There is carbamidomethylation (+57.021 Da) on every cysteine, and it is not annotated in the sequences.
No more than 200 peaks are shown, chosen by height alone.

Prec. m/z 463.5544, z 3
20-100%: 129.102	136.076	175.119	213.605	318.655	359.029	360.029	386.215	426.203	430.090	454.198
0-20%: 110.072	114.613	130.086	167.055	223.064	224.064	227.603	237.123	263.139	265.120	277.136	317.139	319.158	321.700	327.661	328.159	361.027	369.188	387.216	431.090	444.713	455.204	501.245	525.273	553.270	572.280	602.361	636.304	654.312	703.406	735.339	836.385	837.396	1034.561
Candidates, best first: {"RCHVTYADPNR": "secure"}
Theoretical neutral mass: 1387.6415 Da | Explained intensity: 67% | Bonds covered: 8 of 10 | Organism: Dreissena polymorpha | Precursor neutral mass: 1387.641 Da | Order not fixed by the main ion series: R1-C2, P9-N10
Peak assignments: Imm-H 110.072, Imm-Y 136.076, y(1) 175.119, b(3)++ 227.603, internal TY-CO 237.123, internal TY 265.120, b(4)++ 277.136, b(2) 317.139, b(5)-H2O++ 318.655, b(5)-H2O++ isotope 319.158, b(5)++ 327.661, b(5)++ isotope 328.159, y(3)-NH3 369.188, y(3) 386.215, y(3) isotope 387.216, a(3) 426.203, b(7)++ 444.713, b(3) 454.198, b(3) isotope 455.204, y(4) 501.245, a(4) 525.273, b(4) 553.270, y(5) 572.280, b(5)-H2O 636.304, b(5) 654.312, y(6) 735.339, y(7) 836.385, y(7) isotope 837.396

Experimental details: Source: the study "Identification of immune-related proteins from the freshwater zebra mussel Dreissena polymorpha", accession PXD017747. Source organism: Dreissena polymorpha. Protein digestion was performed with trypsin. Spectra were acquired on Q Exactive HF.